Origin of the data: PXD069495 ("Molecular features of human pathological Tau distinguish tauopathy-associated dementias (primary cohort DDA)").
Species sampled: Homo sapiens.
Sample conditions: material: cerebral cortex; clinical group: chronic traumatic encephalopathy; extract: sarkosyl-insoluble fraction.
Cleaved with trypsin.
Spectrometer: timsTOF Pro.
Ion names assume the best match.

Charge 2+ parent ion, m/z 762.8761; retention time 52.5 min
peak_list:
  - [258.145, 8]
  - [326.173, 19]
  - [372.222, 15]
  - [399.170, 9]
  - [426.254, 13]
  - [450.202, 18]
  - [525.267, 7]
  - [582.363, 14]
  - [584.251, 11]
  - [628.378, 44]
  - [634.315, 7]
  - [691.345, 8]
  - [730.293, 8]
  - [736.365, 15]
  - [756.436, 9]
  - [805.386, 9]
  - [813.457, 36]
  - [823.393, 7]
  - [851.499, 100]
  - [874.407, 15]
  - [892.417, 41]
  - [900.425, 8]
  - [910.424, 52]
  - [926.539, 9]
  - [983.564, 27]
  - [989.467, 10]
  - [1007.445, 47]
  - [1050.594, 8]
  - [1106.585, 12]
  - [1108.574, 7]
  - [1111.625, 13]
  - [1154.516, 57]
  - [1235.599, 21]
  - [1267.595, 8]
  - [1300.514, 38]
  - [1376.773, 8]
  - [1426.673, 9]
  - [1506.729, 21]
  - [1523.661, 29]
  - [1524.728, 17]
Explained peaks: b3 at 258.145 | y3 at 450.202 | y5 at 691.345 | y6 at 805.386 | y7-H2O at 874.407 | y7 at 892.417 | y8 at 1007.445 | y9 at 1154.516 | y10 at 1267.595 | precursor at 1524.728
Possible peptides:
#1 VASLFDSNQIC[Propionamide]EK (confidence 0.99)
PTMs: propionamide on C11
Chemical formula: C65H105N17O23S
Calculated monoisotopic mass: 1523.7290 Da
Matched intensity: 28%
Cleavages seen: 7 of 12
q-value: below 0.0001
Source protein: EPM2A-interacting protein 1 (EPM2AIP1, Q7L775)
Measured neutral mass: 1523.738 Da
Stretches of unproven order: V1-S3, Q9-I10, C11-K13